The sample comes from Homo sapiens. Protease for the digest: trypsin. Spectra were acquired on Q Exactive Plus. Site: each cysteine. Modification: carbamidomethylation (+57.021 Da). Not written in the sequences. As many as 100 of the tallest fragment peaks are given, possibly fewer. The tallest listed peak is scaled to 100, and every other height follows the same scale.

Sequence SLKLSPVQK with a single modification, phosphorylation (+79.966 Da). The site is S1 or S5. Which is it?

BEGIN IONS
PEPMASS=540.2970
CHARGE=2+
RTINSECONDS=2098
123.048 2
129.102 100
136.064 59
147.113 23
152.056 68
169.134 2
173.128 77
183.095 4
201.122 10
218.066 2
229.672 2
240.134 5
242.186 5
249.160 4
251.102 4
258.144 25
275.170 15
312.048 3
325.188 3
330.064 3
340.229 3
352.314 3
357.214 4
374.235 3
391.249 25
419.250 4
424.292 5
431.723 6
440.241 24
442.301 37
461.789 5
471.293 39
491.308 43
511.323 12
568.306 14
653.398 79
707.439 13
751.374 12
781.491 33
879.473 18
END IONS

The modification resides on S5; written in full, SLKLS[Phospho]PVQK. y7++ at 440.241, b4 at 442.301 and y7 at 879.473 will fit S5 but will not fit S1.

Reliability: 0.99
Marked peaks:
- y1-H2O, 129.10
- y1, 147.11
- a2, 173.13
- b2, 201.12
- LK internal, 242.19
- y2-NH3, 258.14
- y2, 275.17
- PVQ internal, 325.19
- y3-NH3, 357.21
- y3, 374.24
- y7-H3PO4++, 391.25
- b4-H2O, 424.29
- y7-NH3++, 431.72
- y7++, 440.24
- b4, 442.30
- y4, 471.29
- precursor-H3PO4++, 491.31
- b5-H3PO4, 511.32
- y6-H3PO4, 653.40
- b7-H3PO4, 707.44
- y6, 751.37
- y7-H3PO4, 781.49
- y7, 879.47